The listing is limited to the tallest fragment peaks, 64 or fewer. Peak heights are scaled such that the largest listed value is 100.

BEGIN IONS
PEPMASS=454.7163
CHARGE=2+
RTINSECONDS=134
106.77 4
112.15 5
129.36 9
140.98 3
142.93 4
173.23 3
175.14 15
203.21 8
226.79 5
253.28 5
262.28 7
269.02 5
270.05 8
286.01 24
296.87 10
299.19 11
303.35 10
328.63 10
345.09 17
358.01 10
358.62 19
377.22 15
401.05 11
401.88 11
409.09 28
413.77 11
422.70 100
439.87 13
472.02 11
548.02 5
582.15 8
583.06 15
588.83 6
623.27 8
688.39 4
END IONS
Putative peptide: ERDVM[+15.9949]SR - 0.98
Formula: C34H61N13O14S
Monoisotopic mass: 907.4182 Da
Share of listed intensity explained: 23%
Fragment matches:
175.14  y1
262.28  y2
269.02  b2-NH3
286.01  b2
401.05  b3
409.09  y3
623.27  y5

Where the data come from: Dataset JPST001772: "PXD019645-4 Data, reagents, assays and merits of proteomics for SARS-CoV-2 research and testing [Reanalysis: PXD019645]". Digestion protease: trypsin. The spectra were recorded on Orbitrap Fusion Lumos. Fragment masses are of low resolution, good to about 0.5 m/z.